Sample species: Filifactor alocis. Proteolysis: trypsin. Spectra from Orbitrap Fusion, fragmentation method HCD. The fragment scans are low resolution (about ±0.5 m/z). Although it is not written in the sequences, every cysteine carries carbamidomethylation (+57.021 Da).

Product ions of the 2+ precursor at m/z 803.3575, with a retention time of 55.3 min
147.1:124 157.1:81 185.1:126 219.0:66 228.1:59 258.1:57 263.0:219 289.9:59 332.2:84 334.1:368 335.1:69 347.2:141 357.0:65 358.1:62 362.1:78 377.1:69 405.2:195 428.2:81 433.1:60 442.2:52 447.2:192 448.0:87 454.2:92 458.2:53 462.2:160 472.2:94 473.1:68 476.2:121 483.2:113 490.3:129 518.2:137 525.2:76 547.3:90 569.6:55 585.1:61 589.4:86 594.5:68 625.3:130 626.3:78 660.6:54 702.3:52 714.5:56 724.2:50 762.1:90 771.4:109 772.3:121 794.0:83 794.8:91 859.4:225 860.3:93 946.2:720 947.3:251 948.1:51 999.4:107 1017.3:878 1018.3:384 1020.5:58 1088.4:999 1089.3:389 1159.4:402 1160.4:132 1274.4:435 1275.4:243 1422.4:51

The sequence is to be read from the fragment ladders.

The precursor, m/z 803.3575 with charge state 2+, has neutral mass 1604.700 Da.

Reading from the C-terminal end, the y series starts at water plus a proton (19.018):
y1 147.1: +128.1 = K/Q
y3 347.2: +200.1 = a gap that fits A + E, or L/I + S, or T + V (order open)
y4 462.2: +115.0 = D
y5 625.3: +163.1 = Y
y6 772.3: +147.0 = F
y7 859.4: +87.1 = S
y8 946.2: +86.8 = S
y9 1017.3: +71.1 = A
y10 1088.4: +71.1 = A
y11 1159.4: +71.0 = A
y12 1274.4: +115.0 = D
MH+ - last y ion: 331.3 = a stretch of undetermined residues

For the b series, read from the N-terminus and start from a proton (1.007):
b2 185.1: +184.1 = a gap that fits A + L/I, or P + S (order open)
b3 332.2: +147.1 = maybe F, or M(+15.99)
b4 447.2: +115.0 = D
b5 518.2: +71.0 = A
b6 589.4: +71.2 = A

Putting the steps together: <gap 184.1><gap 147.1>DAAASSFYD<gap 200.1>(K/Q). This is not a full sequence.

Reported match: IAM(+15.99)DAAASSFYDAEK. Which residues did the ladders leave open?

184.1 = IA (calculated 184.121)
147.1 = M(+15.99) (calculated 147.035)
200.1 = AE (calculated 200.080)
The peptide's calculated mass is 1604.703 Da.

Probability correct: 99%
Explained peaks:
1088.4 → y10
1017.3 → y9
946.2 → y8
1274.4 → y12
1159.4 → y11
1089.3 → y10 isotope
1018.3 → y9 isotope
947.3 → y8 isotope
1275.4 → y12 isotope
859.4 → y7
447.2 → b4
462.2 → y4
347.2 → y3
518.2 → b5
1160.4 → y11 isotope
625.3 → y5
490.3 → a5
185.1 → b2
147.1 → y1
772.3 → y6
999.4 → y9-H2O
860.3 → y7 isotope
589.4 → b6
332.2 → b3
157.1 → a2
258.1 → y2-H2O
702.3 → y13-H2O++